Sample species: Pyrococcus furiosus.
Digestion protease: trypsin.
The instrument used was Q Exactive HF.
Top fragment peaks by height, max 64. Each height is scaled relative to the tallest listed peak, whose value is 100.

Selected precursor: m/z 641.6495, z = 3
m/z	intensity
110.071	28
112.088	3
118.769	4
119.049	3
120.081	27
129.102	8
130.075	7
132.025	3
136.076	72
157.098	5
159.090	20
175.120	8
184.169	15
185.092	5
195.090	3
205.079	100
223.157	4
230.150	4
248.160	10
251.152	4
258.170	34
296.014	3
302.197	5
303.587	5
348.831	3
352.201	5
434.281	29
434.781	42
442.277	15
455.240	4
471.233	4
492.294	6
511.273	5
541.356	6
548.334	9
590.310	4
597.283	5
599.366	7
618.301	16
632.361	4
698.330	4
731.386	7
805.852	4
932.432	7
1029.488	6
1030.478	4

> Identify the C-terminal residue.
K (lysine).

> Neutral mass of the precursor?
Subtract 1.00728 from the m/z and multiply the result by 3: 1921.927 Da.

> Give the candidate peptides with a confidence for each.
- FIHGYLYPSFTGYETK (confident, 99%)

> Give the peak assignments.
ion	m/z
imm. H	110.071
imm. F	120.081
y1-H2O	129.102
imm. Y	136.076
y2-H2O	230.150
y2	248.160
b4	455.240
internal-IHGY	471.233
a5	590.310
y5	597.283
b5	618.301
y6	698.330
b6	731.386
y8	932.432
y9	1029.488